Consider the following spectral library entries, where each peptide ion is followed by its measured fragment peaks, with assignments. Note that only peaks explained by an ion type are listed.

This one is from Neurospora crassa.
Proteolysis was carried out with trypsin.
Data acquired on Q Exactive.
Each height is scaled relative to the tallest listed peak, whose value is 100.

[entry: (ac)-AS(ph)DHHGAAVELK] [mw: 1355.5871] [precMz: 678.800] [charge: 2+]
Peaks
* 102.055;21% immonium E
* 110.072;63% immonium H
* 129.103;100% y1-H2O
* 130.087;55% y1-NH3
* 147.113;95% y1
* 260.197;48% y2
* 386.163;32% b8-H3PO4^2+
* 435.161;39% b4-H3PO4
* 500.218;20% b10-H3PO4^2+
* 629.815;31% precursor-H3PO4^2+
* 687.399;21% y7
* 700.281;22% b7-H3PO4
* 771.318;38% b8-H3PO4
* 870.385;27% b9-H3PO4
* 999.430;38% b10-H3PO4
//
Chance of being right: 0.99